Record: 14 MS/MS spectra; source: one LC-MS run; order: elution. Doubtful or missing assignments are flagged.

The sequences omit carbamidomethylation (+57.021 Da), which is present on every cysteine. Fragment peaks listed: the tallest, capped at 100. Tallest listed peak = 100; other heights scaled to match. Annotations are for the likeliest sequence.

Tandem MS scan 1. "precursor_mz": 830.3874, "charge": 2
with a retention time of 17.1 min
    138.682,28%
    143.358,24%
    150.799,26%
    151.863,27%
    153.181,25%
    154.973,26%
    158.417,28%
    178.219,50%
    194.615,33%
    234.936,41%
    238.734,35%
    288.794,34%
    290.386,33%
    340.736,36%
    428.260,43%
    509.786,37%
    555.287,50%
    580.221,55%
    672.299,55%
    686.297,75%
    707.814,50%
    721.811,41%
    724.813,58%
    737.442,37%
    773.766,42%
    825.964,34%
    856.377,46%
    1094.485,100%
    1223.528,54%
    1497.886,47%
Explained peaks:
555.287 y_5
686.297 b_12++
721.811 b_13++
856.377 y_8
1094.485 y_10
1223.528 y_11
Peptide: VISHETHGEDEHAAK (prob. 0.90)

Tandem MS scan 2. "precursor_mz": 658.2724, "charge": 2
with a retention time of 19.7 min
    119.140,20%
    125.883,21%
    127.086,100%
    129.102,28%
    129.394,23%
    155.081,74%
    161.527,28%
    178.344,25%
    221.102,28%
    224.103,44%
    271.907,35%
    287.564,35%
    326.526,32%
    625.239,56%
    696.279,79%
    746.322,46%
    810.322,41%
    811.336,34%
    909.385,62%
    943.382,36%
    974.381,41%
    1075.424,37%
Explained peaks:
127.086 a_2
129.102 y_1-H2O
155.081 b_2
224.103 b_3-H2O
625.239 y_5
696.279 y_6
746.322 y_7-CH4SO
810.322 y_7
909.385 y_8-CH4SO
Peptide: GPSTYNACGNM(+15.99)K (prob. 0.90)

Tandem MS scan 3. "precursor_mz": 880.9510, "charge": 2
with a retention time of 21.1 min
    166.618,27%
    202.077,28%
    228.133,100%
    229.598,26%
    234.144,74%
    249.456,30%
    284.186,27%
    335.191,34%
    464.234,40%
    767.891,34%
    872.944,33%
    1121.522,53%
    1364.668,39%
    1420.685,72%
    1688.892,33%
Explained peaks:
228.133 b_3
234.144 y_2
335.191 y_3
464.234 y_4
1121.522 y_10
1420.685 y_13
Peptide: AGVIGNKDEGKEVETSK (prob. 0.90)

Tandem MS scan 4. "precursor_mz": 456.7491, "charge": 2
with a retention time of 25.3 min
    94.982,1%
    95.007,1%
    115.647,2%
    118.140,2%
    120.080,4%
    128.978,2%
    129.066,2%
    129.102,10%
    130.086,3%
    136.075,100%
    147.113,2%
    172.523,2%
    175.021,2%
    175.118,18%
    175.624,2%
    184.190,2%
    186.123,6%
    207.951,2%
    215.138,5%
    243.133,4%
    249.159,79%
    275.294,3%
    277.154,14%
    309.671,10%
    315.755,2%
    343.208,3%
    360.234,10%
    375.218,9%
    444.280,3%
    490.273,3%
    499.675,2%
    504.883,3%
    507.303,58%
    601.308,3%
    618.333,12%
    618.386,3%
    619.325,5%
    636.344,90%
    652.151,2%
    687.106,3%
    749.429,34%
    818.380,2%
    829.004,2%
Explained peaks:
120.080 imm(F)
136.075 imm(Y)
175.118 y_1
186.123 GK internal
215.138 LE-CO internal
243.133 LE internal
249.159 a_2
277.154 b_2
309.671 y_5-H2O++
343.208 y_3-NH3
360.234 y_3
375.218 y_6++
490.273 y_4-NH3
507.303 y_4
618.333 y_5-H2O
619.325 y_5-NH3
636.344 y_5
749.429 y_6
Peptide: YLEFGKR (prob. 0.99)

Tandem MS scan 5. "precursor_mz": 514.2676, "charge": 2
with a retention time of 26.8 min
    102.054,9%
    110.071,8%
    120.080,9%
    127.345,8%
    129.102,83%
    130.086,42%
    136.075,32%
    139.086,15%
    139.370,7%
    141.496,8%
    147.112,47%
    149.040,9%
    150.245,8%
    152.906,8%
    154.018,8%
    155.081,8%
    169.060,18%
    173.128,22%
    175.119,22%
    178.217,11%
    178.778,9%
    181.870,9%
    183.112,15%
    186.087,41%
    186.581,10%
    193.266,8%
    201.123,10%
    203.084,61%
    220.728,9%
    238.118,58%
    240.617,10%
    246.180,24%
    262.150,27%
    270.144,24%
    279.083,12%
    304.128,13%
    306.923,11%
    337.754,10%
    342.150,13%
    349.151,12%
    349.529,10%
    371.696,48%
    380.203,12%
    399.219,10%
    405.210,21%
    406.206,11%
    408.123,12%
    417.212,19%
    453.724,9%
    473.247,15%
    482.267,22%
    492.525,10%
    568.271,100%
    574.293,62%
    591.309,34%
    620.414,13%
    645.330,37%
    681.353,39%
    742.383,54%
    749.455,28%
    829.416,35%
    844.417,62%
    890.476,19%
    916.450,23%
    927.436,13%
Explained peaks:
102.054 imm(E)
120.080 imm(F)
129.102 y_1-H2O
130.086 y_1-NH3
147.112 y_1
246.180 y_2
279.083 b_2
342.150 b_5++
408.123 b_3
482.267 precursor-CH4SO++
620.414 y_5
749.455 y_6
Peptide: M(+15.99)MEFKVVK (prob. 0.70) / MM(+15.99)EFKVVK (prob. 0.20)
Probably mixed in: ANYIYTER (2+, m/z 515.25): y_1 175.119, b_2 186.087, b_3 349.151, y_3 405.210, y_4 568.271, y_5 681.353, y_6 844.417

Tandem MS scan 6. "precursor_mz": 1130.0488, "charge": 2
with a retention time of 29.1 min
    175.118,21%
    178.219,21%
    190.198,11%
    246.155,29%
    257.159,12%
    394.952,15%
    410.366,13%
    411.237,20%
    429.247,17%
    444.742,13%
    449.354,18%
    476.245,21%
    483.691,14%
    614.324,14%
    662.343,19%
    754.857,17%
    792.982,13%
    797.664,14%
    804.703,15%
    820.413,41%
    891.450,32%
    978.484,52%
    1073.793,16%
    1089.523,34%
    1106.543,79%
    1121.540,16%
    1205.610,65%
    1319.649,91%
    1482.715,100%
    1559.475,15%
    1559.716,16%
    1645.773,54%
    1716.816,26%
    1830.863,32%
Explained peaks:
175.118 y_1
246.155 y_2
257.159 KQ internal
411.237 b_4-H2O
429.247 b_4
476.245 y_4
614.324 b_6
662.343 y_6
754.857 b_14-H2O++
820.413 y_8
891.450 y_9
978.484 y_10
1089.523 y_11-NH3
1106.543 y_11
1121.540 precursor-NH3++
1205.610 y_12
1319.649 y_13
1482.715 y_14
1645.773 y_15
1716.816 y_16
1830.863 y_17
Peptide: ATKQNAYYNVQSASASVTEAR (prob. 0.99)

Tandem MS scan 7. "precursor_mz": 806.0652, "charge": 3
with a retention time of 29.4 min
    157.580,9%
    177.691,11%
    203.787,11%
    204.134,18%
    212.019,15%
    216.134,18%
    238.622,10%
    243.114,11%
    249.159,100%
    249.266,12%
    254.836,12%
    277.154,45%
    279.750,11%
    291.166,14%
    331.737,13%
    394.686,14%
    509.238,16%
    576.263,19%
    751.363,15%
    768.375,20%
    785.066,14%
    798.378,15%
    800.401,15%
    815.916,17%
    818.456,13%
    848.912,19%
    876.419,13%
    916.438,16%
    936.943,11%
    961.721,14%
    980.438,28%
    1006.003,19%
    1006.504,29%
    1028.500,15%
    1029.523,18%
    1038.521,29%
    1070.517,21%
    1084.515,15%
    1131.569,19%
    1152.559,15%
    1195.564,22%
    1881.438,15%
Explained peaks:
204.134 y_2
216.134 SK internal
249.159 a_2
277.154 b_2
291.166 y_3
509.238 y_5
576.263 b_5-H2O
751.363 y_7
768.375 y_21+++
798.378 y_15++
916.438 y_9-CH4SO
980.438 y_9
1006.003 y_19++
1006.504 y_19++ isotope
1038.521 y_20-CH4SO++
1070.517 y_20++
1131.569 y_11-CH4SO
1195.564 y_11
Peptide: LYETSKVEGTISKNDLEM(+15.99)ASGK (prob. 0.90)

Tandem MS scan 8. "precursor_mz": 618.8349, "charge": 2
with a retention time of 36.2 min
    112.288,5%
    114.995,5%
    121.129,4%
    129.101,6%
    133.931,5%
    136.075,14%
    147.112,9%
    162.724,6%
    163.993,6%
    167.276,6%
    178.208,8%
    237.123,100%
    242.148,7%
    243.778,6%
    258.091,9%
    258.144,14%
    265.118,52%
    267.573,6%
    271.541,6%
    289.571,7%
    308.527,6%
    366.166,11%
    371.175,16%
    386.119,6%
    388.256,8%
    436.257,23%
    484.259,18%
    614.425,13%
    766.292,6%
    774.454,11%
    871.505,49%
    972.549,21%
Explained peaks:
129.101 y_1-H2O
136.075 imm(Y)
147.112 y_1
237.123 a_2
242.148 IQ internal
258.091 PC internal
258.144 y_2-NH3
265.118 b_2
366.166 b_3
371.175 PCI internal
388.256 y_3
436.257 y_7++
484.259 PCIL internal
614.425 y_5
774.454 y_6
871.505 y_7
972.549 y_8
Peptide: TYTPCILIQK (prob. 0.99)

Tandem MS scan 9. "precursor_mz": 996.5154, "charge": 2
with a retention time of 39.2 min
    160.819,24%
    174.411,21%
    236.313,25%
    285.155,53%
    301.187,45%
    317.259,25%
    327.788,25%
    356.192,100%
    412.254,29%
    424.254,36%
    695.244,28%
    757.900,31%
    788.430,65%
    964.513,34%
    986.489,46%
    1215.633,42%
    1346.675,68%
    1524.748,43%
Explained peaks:
285.155 b_3
301.187 y_3
356.192 b_4
412.254 INAL internal
788.430 y_8
964.513 precursor-CH4SO++
1346.675 y_13-CH4SO
Peptide: GINALIM(+15.99)TKDMPGFSVGPK (prob. 0.45) / GINALIMTKDM(+15.99)PGFSVGPK (prob. 0.15) / other (prob. 0.40)

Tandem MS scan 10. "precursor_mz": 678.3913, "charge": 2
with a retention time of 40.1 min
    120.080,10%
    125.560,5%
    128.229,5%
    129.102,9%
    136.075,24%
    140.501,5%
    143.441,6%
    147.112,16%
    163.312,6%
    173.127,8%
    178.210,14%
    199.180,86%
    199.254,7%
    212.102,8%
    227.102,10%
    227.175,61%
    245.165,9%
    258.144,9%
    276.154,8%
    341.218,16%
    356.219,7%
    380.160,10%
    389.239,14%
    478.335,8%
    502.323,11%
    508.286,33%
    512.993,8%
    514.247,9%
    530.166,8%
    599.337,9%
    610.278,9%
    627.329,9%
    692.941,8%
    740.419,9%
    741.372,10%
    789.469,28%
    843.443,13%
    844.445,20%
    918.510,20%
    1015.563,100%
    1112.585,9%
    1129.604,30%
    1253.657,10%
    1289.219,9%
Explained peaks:
129.102 y_1-H2O
147.112 y_1
199.180 a_2
212.102 NP internal
227.102 PE internal
227.175 b_2
258.144 y_2-H2O
276.154 y_2
341.218 b_3
356.219 ILE internal
389.239 y_3
502.323 y_4
508.286 y_9++
514.247 PESSL internal
627.329 PESSLI internal
741.372 b_7
789.469 y_7
918.510 y_8
1015.563 y_9
1112.585 y_10-NH3
1129.604 y_10
Peptide: ILNPESSLILEK (prob. 0.99)

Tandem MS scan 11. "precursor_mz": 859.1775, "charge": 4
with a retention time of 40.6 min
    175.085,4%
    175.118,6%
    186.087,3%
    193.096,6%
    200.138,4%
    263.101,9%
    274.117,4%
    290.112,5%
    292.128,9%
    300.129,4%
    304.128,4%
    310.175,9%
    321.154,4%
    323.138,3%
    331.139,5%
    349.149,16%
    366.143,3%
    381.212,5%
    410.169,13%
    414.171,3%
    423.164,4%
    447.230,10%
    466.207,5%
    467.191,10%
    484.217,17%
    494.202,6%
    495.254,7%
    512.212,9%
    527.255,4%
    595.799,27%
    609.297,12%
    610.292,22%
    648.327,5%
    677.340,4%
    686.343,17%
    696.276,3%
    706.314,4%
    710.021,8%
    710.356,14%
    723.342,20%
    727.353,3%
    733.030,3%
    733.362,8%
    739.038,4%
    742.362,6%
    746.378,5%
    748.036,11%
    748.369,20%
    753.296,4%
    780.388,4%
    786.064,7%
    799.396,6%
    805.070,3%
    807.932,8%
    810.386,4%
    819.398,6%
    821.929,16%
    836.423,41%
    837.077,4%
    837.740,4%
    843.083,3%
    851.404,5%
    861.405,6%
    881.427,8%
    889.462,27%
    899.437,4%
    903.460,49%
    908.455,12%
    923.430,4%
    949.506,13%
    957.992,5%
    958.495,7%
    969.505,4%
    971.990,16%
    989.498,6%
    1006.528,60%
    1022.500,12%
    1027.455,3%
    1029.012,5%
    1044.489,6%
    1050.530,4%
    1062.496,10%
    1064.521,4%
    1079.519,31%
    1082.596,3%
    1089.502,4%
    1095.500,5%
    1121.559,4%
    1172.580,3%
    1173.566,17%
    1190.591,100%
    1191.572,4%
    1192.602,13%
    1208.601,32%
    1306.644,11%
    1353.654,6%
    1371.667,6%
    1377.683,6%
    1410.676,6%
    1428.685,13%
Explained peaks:
175.118 y_1
300.129 NAN internal
321.154 b_3-H2O
447.230 y_4
610.292 y_5
648.327 b_16+++
686.343 b_17+++
710.021 b_18+++
710.356 b_18+++ isotope
748.036 b_19+++
748.369 b_19+++ isotope
821.929 b_14++
903.460 b_15++
908.455 y_8
971.990 b_16++
989.498 y_26+++
1022.500 y_9
1029.012 b_17++
1062.496 y_10-NH3
1064.521 b_18++
1079.519 y_10
1121.559 b_19++
1192.602 y_11
1306.644 y_12
1377.683 y_13
Peptide: (-17.03)-QLNEDLRIRLTGSYYHNANLGNANIYSANR (prob. 0.90)

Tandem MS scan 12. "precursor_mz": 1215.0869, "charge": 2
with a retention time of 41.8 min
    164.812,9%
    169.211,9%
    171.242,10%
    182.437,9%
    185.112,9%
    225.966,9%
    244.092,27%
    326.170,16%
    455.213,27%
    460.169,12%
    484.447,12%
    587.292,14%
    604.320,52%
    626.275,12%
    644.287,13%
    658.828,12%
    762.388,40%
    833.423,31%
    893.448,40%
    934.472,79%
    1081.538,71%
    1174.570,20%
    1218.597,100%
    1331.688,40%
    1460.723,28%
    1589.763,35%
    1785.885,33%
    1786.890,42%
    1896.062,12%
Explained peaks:
244.092 NE internal
326.170 PVE internal
455.213 PVEE internal
460.169 NETD internal
587.292 y_5-NH3
604.320 y_5
626.275 b_6-H2O
644.287 b_6
762.388 y_7
833.423 y_8
893.448 y_16++
934.472 y_9
1081.538 y_10
1218.597 y_11
1331.688 y_12
1460.723 y_13
1589.763 y_14
1785.885 y_16
1786.890 y_16 isotope
Peptide: LANETDPVEEIHFTAGTPFNAR (prob. 0.90)

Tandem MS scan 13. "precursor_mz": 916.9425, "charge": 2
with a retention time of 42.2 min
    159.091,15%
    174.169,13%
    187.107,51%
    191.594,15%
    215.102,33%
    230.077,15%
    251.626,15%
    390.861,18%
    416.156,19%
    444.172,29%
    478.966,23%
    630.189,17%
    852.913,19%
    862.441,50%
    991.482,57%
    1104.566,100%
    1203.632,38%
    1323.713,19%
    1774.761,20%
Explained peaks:
159.091 imm(W)
187.107 a_2
215.102 b_2
230.077 ND internal
416.156 NDW internal
444.172 b_4
862.441 y_7
991.482 y_8
1104.566 y_9
1203.632 y_10
Peptide: DVNDWVIEGPREFEK (prob. 0.90)

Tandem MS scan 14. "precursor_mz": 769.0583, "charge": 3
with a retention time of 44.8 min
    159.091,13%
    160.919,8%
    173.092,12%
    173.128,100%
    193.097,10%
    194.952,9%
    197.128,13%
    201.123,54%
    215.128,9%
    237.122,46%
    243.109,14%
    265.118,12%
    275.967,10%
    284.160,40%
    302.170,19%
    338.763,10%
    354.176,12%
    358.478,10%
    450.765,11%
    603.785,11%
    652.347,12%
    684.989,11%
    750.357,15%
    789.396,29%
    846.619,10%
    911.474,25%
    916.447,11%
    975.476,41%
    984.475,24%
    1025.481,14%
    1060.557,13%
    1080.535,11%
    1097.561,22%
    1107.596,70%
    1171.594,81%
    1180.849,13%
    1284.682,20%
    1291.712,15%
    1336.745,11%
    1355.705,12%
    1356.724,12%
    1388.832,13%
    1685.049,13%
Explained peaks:
159.091 imm(W)
173.092 AT internal
173.128 a_2
197.128 PV internal
201.123 b_2
237.122 TY-CO internal
243.109 GQG internal
265.118 TY internal
284.160 b_3-H2O
302.170 b_3
750.357 PVWGYF internal
789.396 y_6
911.474 y_7-CH4SO
975.476 y_7
1107.596 y_9-CH4SO
1171.594 y_9
1284.682 y_10
1291.712 y_11-CH4SO
1355.705 y_11
Peptide: SLTYGQGATAALPVWGYFM(+15.99)KK (prob. 0.90)

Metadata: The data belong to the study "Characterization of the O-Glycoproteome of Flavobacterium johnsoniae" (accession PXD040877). The sample material stems from Flavobacterium johnsoniae UW101. Sample details: strain: UW101; extract: SDS-PAGE gel bands, trypsin digest. The digestion used trypsin. These spectra were measured on Orbitrap Fusion Lumos.